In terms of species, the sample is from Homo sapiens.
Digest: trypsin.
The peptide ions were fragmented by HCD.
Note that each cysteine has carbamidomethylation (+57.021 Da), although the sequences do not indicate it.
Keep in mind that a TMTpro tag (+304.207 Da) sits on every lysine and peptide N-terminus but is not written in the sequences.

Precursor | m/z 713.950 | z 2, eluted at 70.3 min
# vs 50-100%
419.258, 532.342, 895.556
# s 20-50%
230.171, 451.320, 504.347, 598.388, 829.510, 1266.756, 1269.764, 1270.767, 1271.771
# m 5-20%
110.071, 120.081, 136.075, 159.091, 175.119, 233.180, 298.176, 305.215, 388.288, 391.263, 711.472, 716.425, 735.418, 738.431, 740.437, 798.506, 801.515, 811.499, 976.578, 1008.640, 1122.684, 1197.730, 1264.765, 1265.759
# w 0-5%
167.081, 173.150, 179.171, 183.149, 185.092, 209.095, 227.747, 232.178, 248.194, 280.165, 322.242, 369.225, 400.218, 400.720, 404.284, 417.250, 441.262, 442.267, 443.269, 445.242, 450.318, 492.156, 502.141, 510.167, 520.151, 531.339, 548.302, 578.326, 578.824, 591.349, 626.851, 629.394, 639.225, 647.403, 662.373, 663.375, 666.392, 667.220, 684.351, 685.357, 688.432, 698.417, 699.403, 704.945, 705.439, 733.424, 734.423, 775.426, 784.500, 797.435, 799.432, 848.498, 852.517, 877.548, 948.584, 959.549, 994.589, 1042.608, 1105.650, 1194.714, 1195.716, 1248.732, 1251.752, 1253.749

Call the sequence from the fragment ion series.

The neutral mass is 1425.885 Da for the 2+ precursor at m/z 713.950.

y ions in order from the C-terminus, measured from water plus a proton (19.018):
y1 451.320: +432.302 = K(+304.21)
y2 598.388: +147.068 = F
y3 711.472: +113.084 = L/I
y4 798.506: +87.034 = S
y5 895.556: +97.050 = P
y6 1008.640: +113.084 = L/I
Spacing between the final y ion and MH+: 418.25 = N with the terminal +304.21

b ions read from the N-terminal end; the starting point is a proton (1.007):
b1 419.258: +418.251 = N with the terminal +304.21
b2 532.342: +113.084 = L/I
b3 629.394: +97.052 = P
b4 716.425: +87.031 = S
b5 829.510: +113.085 = L/I
b6 976.578: +147.068 = F
Last b -> MH+ - H2O (whole peptide): 432.30 = K(+304.21)

With a calculated mass of 1425.884 Da, NLPSLFK is the matched peptide. The ladders do not distinguish L from I.

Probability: 99%
Assignments: 451.320 [y1+] | 598.388 [y2+] | 711.472 [y3+] | 798.506 [y4+] | 895.556 [y5+] | 1008.640 [y6+] | 419.258 [b1+] | 532.342 [b2+] | 629.394 [b3+] | 716.425 [b4+] | 829.510 [b5+] | 976.578 [b6+] | 877.548 [y5-H2O+] | 698.417 [b4-H2O+] | 699.403 [b4-NH3+] | 811.499 [b5-H2O+] | 959.549 [b6-NH3+] | 391.263 [a1+] | 504.347 [a2+] | 688.432 [a4+] | 801.515 [a5+] | 948.584 [a6+] | 704.945 [parent-H2O++] | 705.439 [parent-NH3++] | 167.081 [internal PS-H2O] | 185.092 [internal PS] | 280.165 [internal LPS-H2O] | 298.176 [internal LPS] | 445.242 [internal PSLF] | 120.081 [immonium F] | 305.215 [whole tag]